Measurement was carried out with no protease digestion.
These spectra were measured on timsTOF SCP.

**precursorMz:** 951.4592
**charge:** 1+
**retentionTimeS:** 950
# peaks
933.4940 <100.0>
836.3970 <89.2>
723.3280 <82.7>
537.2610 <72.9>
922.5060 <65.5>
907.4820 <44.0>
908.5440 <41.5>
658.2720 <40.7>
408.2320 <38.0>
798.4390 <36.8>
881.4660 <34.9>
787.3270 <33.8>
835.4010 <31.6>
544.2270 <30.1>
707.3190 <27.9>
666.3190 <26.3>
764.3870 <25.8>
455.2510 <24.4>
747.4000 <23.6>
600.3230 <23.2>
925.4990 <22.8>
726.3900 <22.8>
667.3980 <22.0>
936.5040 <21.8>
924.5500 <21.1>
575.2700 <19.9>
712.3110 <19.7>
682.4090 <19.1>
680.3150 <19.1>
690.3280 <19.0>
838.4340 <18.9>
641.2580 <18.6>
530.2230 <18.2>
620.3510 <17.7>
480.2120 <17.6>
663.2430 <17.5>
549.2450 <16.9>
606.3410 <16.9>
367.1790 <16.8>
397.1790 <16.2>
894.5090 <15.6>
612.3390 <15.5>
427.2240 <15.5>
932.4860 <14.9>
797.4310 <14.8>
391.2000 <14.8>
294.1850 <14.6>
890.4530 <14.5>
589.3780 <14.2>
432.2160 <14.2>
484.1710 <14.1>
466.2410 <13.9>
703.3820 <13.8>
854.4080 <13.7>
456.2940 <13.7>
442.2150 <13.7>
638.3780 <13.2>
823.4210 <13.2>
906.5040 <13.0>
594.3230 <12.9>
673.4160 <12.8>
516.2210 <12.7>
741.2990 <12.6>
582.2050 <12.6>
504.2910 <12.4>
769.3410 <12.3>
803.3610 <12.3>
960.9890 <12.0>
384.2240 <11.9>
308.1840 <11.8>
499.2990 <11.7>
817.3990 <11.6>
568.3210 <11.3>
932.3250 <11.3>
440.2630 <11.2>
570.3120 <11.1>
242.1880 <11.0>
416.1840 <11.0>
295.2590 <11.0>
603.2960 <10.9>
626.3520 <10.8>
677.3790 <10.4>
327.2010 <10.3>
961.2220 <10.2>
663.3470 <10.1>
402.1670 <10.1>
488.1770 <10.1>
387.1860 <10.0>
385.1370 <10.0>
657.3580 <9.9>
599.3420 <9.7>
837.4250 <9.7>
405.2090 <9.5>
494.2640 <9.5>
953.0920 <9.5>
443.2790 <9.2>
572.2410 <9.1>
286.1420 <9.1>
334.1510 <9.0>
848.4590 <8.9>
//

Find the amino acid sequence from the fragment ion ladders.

The neutral mass of the precursor (m/z 951.4592, 1+) is 950.452 Da.

y series from the C-terminal end, starting value H2O + H+ (19.018):
y2 294.1850: +275.1672 = a gap, perhaps F + K
y3 408.2320: +114.0470 = N
y4 537.2610: +129.0290 = E
y5 666.3190: +129.0580 = E
y6 723.3280: +57.0090 = G
y7 836.3970: +113.0690 = L/I
Remaining mass between the last y ion and MH+: 115.06 = D

b ions: N-terminus first, starting mass one proton (1.007):
b ion 286.1420: +285.1347 = a gap, perhaps E + R, or V + W
b ion 544.2270: +258.0850 = perhaps E + E
b ion 658.2720: +114.0450 = N
Last b ion to whole peptide (MH+, less water): 275.18 = a gap, perhaps F + K

These steps get as far as DLGEEN[275.1672], leaving the gaps open. Mass does not tell L from I, so L stands for either.

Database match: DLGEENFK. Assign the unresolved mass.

275.1672 = FK (calculated 275.163)
Whole peptide: calculated 950.435 Da, measured 950.452.

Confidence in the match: 99%
Interpreted peaks:
b3: 286.1420
y2: 294.1850
b4-H2O: 397.1790
y3: 408.2320
y4: 537.2610
b5: 544.2270
b6-NH3: 641.2580
b6: 658.2720
y5: 666.3190
y6: 723.3280
b7-H2O: 787.3270
y7: 836.3970